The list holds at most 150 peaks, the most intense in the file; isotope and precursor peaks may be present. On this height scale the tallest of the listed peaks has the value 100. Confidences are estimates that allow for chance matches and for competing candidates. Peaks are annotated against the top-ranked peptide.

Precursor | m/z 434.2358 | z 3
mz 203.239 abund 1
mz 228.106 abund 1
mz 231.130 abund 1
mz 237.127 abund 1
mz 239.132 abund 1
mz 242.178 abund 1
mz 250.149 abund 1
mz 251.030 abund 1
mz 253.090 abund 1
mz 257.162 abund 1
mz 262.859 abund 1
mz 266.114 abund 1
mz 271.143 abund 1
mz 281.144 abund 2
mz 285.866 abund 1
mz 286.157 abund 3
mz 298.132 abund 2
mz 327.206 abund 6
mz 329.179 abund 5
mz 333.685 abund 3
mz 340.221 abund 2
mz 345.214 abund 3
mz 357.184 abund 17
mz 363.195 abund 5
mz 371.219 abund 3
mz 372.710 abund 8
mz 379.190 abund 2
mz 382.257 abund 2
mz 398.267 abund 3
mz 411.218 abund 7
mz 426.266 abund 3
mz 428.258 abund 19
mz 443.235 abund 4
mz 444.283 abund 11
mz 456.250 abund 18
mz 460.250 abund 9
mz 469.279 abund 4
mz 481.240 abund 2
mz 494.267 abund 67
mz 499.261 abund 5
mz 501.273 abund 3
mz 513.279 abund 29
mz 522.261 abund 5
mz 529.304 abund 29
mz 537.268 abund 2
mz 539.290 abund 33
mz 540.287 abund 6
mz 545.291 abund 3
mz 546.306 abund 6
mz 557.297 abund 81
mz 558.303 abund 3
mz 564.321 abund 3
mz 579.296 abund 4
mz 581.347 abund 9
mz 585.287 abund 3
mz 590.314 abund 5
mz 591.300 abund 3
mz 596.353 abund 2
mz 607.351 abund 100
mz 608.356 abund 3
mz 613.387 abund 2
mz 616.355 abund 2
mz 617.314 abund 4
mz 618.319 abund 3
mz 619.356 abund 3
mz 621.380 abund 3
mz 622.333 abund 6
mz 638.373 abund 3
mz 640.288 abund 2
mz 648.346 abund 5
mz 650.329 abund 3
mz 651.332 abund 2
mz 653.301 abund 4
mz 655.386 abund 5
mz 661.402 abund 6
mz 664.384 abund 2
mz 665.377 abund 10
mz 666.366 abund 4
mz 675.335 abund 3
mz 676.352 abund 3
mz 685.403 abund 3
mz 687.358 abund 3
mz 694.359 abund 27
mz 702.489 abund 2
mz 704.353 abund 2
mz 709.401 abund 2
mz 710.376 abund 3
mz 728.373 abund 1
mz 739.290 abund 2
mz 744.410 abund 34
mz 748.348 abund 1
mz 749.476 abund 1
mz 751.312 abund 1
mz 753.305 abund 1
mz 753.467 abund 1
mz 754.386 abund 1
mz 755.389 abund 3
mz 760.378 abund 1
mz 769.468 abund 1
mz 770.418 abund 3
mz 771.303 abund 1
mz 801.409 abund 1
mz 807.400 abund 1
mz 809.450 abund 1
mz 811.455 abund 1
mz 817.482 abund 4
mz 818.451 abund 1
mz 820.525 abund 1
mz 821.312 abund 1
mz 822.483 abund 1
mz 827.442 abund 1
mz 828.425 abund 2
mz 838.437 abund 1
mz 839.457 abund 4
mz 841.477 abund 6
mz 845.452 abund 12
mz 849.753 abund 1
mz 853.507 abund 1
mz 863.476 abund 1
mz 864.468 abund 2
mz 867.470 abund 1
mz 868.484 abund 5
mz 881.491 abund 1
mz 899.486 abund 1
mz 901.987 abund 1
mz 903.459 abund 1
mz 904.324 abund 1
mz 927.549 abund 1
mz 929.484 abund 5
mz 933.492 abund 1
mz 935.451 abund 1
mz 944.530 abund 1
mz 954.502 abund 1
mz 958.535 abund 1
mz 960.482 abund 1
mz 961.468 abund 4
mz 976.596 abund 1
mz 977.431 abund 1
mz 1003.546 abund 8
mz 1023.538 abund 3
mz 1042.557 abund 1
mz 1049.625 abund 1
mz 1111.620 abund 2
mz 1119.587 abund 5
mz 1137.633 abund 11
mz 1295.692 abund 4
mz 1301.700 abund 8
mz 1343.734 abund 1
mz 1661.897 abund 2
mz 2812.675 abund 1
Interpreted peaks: {"281.14": "y2 +VY", "494.27": "y4 +GR", "607.35": "y5 +I", "744.41": "y6 +H", "372.71": "y6(2+)", "845.45": "y7 +T", "944.53": "y8 +V", "357.18": "b3 +REA", "456.25": "b4 +V", "557.30": "b5 +T", "694.36": "b6 +H", "864.47": "b8 +IG", "590.31": "y5-NH3", "827.44": "y7-H2O", "828.43": "y7-NH3", "539.29": "b5-H2O", "676.35": "b6-H2O", "1003.55": "b9-NH3", "428.26": "a4", "529.30": "a5", "666.37": "a6", "327.21": "int IGR", "540.29": "b5-H2O isotope", "558.30": "b5 isotope", "608.36": "y5 isotope"}
Possible identities:
1) REAVTHIGRVY | 99%
Mods: none | Elemental formula: C57H93N19O16 | Mass error: -14.7 ppm | Matched intensity: 58% | Bond coverage: 7 of 10 | From protein: Eukaryotic translation initiation factor 4E (EIF4E, P06730) | Observed mass: 1299.686 Da

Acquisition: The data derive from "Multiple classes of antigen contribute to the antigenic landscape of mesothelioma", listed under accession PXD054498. In terms of species, the sample is from Homo sapiens. The peptides under study were measured in the absence of a protease digestion step. Mass spectrometer: Bruker Daltonics timsTOF series.